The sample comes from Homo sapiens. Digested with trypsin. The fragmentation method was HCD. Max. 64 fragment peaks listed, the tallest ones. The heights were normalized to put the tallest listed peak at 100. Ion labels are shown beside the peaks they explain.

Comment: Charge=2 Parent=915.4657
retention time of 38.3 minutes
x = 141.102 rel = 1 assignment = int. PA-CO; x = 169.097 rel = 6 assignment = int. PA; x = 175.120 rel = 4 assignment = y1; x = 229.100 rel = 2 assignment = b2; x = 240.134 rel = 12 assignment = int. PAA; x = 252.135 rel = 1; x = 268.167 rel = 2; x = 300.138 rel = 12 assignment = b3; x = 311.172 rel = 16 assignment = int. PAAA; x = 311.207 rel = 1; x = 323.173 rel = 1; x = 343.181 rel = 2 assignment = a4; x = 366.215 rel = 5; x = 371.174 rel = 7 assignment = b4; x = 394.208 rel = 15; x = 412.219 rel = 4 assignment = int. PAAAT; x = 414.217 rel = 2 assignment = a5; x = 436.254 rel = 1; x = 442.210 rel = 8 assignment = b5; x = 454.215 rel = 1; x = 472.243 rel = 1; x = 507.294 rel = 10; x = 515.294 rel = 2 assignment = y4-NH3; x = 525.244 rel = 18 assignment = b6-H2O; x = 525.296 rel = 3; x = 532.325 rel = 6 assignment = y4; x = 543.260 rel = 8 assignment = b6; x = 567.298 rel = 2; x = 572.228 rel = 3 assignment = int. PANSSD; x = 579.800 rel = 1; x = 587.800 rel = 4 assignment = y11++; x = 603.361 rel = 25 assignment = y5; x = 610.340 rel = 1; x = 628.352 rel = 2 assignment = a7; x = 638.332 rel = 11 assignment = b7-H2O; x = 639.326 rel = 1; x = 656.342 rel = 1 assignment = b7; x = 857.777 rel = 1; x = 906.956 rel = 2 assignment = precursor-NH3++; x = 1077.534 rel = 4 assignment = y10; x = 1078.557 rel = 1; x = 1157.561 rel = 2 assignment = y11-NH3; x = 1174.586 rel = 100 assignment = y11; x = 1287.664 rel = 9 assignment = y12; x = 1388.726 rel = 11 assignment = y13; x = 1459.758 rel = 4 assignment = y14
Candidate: MPAAATIPANSSDAPFIR, probability 99%
Formula: C80H128N22O25S; Share of listed intensity explained: 85%; Neutral mass: 1828.917 Da